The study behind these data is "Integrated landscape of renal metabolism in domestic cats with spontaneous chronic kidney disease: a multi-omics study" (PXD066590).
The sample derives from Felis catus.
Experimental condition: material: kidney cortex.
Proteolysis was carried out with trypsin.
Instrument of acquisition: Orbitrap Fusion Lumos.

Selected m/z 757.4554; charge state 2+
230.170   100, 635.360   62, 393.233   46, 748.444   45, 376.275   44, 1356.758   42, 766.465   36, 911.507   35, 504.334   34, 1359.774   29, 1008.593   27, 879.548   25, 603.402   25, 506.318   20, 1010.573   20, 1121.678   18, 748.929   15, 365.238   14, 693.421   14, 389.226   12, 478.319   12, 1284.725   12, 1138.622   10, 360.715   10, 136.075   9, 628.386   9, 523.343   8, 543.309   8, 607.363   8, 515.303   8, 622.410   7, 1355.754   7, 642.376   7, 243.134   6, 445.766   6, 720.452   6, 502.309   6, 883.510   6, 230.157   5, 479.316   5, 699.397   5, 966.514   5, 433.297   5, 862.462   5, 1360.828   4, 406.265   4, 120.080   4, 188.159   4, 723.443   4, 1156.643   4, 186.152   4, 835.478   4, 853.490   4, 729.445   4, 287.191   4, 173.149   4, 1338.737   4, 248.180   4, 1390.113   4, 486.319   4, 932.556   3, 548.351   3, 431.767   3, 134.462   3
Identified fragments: 376.275 (y1 +K[+229.1629]); 504.334 (y2 +Q); 603.402 (y3 +V); 766.465 (y4 +Y); 879.548 (y5 +I); 1008.593 (y6 +E); 1121.678 (y7 +I); 393.233 (b1 +[+229.1629]-Y); 506.318 (b2 +I); 635.360 (b3 +E); 748.444 (b4 +I); 911.507 (b5 +Y); 1010.573 (b6 +V); 431.767 (y5-NH3 2+); 365.238 (a1); 478.319 (a2); 607.363 (a3); 720.452 (a4); 883.510 (a5); 243.134 (int IE); 136.075 (imm(Y)); 230.170 (intact tag)
First choice: [+229.1629]-YIEIYVQK[+229.1629] (very strong, 99%)
Monoisotopic mass: 1512.8958 Da
Precursor error: +0.3 ppm
Bond coverage: 7 of 7
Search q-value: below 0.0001
Order not shown by the fragments: none